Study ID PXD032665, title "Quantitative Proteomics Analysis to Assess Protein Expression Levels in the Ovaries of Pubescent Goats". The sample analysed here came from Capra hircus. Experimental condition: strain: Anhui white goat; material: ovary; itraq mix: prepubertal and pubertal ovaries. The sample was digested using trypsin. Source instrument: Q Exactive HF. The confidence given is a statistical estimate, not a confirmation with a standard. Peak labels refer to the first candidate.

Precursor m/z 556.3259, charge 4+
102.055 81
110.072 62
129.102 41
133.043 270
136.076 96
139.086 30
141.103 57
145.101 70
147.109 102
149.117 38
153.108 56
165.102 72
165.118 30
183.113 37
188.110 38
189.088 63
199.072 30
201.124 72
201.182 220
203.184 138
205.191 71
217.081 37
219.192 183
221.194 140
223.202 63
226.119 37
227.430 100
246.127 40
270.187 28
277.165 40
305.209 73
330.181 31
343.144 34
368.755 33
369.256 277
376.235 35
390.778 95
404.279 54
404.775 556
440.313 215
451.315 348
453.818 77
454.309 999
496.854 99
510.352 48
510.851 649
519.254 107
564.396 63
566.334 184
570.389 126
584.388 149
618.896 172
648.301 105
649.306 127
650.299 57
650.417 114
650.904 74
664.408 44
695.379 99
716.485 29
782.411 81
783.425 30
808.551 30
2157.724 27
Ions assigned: {"b3++": 454.309, "b4++": 510.851, "b2++": 404.775, "y1": 451.315, "b1++": 369.256, "immonium C(cam)": 133.043, "y2": 566.334, "b5++": 584.388, "y6-H2O++": 519.254, "y3": 695.379, "immonium E": 102.055, "y4": 782.411, "intact tag": 305.209, "b6++": 664.408, "internal-SE": 217.081, "b2": 808.551, "internal-SE-H2O": 199.072}
Candidate: [iTRAQ8plex]-K[iTRAQ8plex]AVLFC[Carbamidomethyl]LSEDK[iTRAQ8plex]
Conf.: 99%
Mods: an iTRAQ 8-plex tag on the N-terminus, an iTRAQ 8-plex tag on K1, carbamidomethylation on C6 and an iTRAQ 8-plex tag on K11; Molecular formula: C79[13C]21H168N23[15N]3O27S; Mass error: -7.4 ppm; Matched intensity: 53%; Bonds covered: 10 of 10; Stretches of unproven order: none